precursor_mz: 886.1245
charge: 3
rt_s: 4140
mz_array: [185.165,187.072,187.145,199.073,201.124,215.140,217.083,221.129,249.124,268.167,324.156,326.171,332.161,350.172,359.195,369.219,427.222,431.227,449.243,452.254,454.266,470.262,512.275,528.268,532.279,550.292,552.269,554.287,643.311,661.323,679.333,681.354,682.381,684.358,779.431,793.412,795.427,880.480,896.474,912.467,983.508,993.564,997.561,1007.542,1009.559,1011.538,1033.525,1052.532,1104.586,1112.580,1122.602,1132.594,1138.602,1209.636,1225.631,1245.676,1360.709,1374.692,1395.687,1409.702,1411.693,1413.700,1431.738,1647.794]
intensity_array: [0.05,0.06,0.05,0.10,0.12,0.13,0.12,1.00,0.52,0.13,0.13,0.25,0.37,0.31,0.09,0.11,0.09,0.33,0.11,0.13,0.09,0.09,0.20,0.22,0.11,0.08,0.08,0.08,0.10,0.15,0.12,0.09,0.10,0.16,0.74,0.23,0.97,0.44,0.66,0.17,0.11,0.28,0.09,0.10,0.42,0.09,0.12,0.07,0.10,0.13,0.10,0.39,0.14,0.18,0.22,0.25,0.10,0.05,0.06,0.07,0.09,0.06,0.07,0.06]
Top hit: TFTVTEKPEVIDASELTP[Oxidation]AVTTYK
Estimated probability: 40%
Neutral mass: 2655.352 Da
Peak annotations: [(187.072, "int DA"), (187.145, "int LT-CO"), (199.073, "int SE-H2O"), (201.124, "int TV"), (215.140, "int LT"), (217.083, "int SE"), (221.129, "a2"), (249.124, "b2"), (326.171, "int PEV"), (332.161, "b3-H2O"), (350.172, "b3"), (359.195, "int TEK"), (431.227, "b4-H2O"), (449.243, "b4"), (454.266, "int KPEV"), (512.275, "y4"), (532.279, "b5-H2O"), (550.292, "b5"), (554.287, "int PEVID"), (661.323, "b6-H2O"), (679.333, "b6"), (682.381, "y6"), (795.427, "y7"), (896.474, "y8"), (1009.559, "y9"), (1033.525, "b9"), (1132.594, "b10"), (1138.602, "y10"), (1225.631, "y11"), (1245.676, "b11"), (1360.709, "b12"), (1411.693, "y13"), (1431.738, "b13")]

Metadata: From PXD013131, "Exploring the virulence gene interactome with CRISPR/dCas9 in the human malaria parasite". organism=Plasmodium falciparum 3D7. Formaldehyde cross-linked ring-stage parasites, nuclear chromatin sonicated, anti-HA immunoprecipitation of dCas9-3HA, on-bead trypsin/LysC digestion, C18 StageTip desalting; nanoLC-MS/MS data-dependent label-free on Q Exactive HF-X. Experimental condition: strain: 3D7. Enzymatic digestion was performed using trypsin. Mass spectrometer Q Exactive HF-X, fragmentation HCD.